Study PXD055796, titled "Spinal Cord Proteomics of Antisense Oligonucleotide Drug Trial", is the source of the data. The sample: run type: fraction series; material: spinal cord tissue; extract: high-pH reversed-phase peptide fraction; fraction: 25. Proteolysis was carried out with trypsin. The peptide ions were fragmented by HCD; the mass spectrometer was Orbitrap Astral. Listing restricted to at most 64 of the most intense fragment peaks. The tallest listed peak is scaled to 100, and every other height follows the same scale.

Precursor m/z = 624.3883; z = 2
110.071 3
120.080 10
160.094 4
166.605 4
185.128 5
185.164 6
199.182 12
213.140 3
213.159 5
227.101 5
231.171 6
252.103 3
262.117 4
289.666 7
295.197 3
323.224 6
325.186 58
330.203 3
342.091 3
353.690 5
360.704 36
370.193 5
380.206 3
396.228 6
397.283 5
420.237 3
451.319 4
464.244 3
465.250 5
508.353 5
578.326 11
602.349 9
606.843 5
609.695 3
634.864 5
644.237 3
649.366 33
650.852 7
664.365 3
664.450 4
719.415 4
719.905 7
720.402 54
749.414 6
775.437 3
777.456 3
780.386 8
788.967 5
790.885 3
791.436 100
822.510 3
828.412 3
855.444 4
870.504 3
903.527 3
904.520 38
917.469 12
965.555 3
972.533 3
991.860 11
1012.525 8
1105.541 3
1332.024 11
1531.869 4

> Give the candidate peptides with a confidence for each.
[TMTpro]-C[Carbamidomethyl]LAAALIVL
Estimated probability: 0.99

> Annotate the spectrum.
791.44,b5
720.40,b4
904.52,b6
649.37,b3
578.33,b2
231.17,y2
185.13,internal LA
213.16,y2-H2O
465.25,b1
397.28,internal ALIV

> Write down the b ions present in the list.
b1, b2, b3, b4, b5 and b6.

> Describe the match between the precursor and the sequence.
Calculated m/z 624.3895 implies an error of -1.9 ppm.

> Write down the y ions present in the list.
y2.

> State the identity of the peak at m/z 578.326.
The peak at m/z 578.326 is b2: the first 2 residues (CL), charge 1+.